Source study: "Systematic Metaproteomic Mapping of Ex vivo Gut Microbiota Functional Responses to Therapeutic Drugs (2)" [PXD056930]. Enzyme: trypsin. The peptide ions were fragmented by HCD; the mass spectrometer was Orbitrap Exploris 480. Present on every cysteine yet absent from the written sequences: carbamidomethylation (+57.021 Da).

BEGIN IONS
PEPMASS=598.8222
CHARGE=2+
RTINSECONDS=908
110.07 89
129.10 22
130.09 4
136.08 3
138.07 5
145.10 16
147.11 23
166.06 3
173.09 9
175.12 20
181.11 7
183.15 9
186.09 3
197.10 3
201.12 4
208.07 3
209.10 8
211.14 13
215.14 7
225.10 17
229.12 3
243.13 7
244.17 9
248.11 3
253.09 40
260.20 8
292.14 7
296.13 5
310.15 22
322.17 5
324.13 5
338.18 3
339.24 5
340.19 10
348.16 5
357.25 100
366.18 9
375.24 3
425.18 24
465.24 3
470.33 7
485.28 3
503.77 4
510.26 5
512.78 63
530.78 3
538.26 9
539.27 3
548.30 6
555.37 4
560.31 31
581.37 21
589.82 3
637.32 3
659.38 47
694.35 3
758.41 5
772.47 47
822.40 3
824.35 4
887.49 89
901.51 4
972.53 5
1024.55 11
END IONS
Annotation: y1 +R (175.12); y3 +TV (375.24); y5 +GQ (560.31); y6 +V (659.38); y7 +I (772.47); y8 +D (887.49); y9 +H (1024.55); y9++ (512.78); y10++ +A (548.30); b2 +TA (173.09); b3 +H (310.15); b4 +D (425.18); b5 +I (538.26); b7 +VG (694.35); y9-H2O++ (503.77); b3-H2O (292.14); a2 (145.10); a5 (510.26); parent-H2O++ (589.82); int AH-CO (181.11); int GQ (186.09); int TV (201.12); int AH (209.10); int HD-CO (225.10); int DI (229.12); int HD (253.09); int AHD (324.13); int HDI (366.18); int HDIV (465.24); imm(H) (110.07)
Interpretation: TAHDIVGQTVR [0.99]
Mods: none
Calculated mass: 1195.6309 Da
Bond coverage: 9 of 10
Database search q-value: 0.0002
Neutral mass: 1195.630 Da